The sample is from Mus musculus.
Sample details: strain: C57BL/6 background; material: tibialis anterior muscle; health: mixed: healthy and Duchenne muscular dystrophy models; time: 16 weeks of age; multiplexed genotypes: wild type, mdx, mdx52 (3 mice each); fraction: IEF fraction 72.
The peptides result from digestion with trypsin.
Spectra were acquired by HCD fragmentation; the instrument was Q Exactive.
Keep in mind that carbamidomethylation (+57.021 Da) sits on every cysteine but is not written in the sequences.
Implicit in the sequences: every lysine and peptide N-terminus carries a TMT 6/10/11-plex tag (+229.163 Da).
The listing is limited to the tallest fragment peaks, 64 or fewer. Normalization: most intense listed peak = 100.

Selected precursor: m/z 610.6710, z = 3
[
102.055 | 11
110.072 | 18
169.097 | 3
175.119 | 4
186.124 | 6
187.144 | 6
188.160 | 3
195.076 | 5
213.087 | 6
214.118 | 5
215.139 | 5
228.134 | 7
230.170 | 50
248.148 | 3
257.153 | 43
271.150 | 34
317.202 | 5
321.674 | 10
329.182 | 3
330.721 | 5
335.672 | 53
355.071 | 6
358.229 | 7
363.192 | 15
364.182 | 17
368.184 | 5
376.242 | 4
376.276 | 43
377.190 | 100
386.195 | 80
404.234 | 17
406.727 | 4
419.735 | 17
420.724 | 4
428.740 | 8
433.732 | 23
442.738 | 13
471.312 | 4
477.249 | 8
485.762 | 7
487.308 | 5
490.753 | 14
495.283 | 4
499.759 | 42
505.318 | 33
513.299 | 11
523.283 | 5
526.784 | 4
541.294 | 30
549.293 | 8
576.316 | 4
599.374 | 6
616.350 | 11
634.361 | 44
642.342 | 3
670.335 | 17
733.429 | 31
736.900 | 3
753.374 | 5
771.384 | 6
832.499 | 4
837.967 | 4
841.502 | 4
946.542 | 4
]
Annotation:
| m/z | ion |
|---|---|
| 376.28 | y(1) +K |
| 505.32 | y(2) +E |
| 634.36 | y(3) +E |
| 733.43 | y(4) +V |
| 832.50 | y(5) +V |
| 946.54 | y(6) +N |
| 317.20 | b(1) +S |
| 404.23 | b(2) +S |
| 541.29 | b(3) +H |
| 271.15 | b(3)²⁺ |
| 670.34 | b(4) +E |
| 335.67 | b(4)²⁺ |
| 771.38 | b(5) +T |
| 386.20 | b(5)²⁺ |
| 442.74 | b(6)²⁺ +L |
| 499.76 | b(7)²⁺ +N |
| 549.29 | b(8)²⁺ +V |
| 487.31 | y(2)-H2O |
| 616.35 | y(3)-H2O |
| 523.28 | b(3)-H2O |
| 753.37 | b(5)-H2O |
| 377.19 | b(5)-H2O²⁺ |
| 433.73 | b(6)-H2O²⁺ |
| 490.75 | b(7)-H2O²⁺ |
| 376.24 | a(2) |
| 513.30 | a(3) |
| 642.34 | a(4) |
| 186.12 | int(NV-CO) |
| 187.14 | int(TL-CO) |
| 214.12 | int(NV) |
| 215.14 | int(TL) |
| 228.13 | int(LN) |
| 329.18 | int(TLN) |
| 102.06 | immonium E |
| 110.07 | immonium H |
| 230.17 | intact tag |
Rank 1: SSHETLNVVEEK, probability 0.99
PTMs: only the fixed ones
Explained intensity: 78%
Cleavages seen: 11 of 11
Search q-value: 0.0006
From protein: Band 4.1-like protein 2 (Epb41l2, O70318)
Protein positions: 665-676
Species: Mus musculus
Measured neutral mass: 1828.991 Da